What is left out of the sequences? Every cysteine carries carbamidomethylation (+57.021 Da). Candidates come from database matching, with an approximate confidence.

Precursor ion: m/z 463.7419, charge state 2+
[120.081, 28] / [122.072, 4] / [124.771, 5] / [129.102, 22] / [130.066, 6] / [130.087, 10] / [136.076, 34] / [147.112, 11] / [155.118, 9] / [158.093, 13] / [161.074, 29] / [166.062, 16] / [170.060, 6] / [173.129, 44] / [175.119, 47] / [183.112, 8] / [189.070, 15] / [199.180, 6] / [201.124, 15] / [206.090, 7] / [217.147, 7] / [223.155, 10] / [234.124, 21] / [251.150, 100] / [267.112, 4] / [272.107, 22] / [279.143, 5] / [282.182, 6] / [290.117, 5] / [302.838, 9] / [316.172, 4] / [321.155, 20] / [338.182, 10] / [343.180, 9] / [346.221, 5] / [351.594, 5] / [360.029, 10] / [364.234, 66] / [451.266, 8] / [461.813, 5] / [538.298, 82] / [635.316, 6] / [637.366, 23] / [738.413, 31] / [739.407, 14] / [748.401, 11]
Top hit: GMTVSLYR
Confidence: 0.99
Chemical formula: C40H67N11O12S
Precursor error: +0.1 ppm
Share of listed intensity explained: 49%
Bonds covered: 6 of 7
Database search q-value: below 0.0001
Observed mass: 925.469 Da
Peak assignments:
175.119 y1
338.182 y2
451.266 y3
538.298 y4
637.366 y5
738.413 y6
189.070 b2
290.117 b3
158.093 y1-NH3
321.155 y2-NH3
272.107 b3-H2O
161.074 a2
173.129 internal TV-CO
183.112 internal TV-H2O
201.124 internal TV
136.076 immonium Y

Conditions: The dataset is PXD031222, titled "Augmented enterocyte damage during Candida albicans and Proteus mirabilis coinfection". Organisms in this study: Candida albicans and Proteus mirabilis HI4320. Experimental condition: strain: HI4320; medium: KBM cell culture medium; treatment: none (unconditioned medium); time: 5 h. The protein sample was treated with trypsin for digestion. Measurements were performed with Q Exactive HF as the instrument.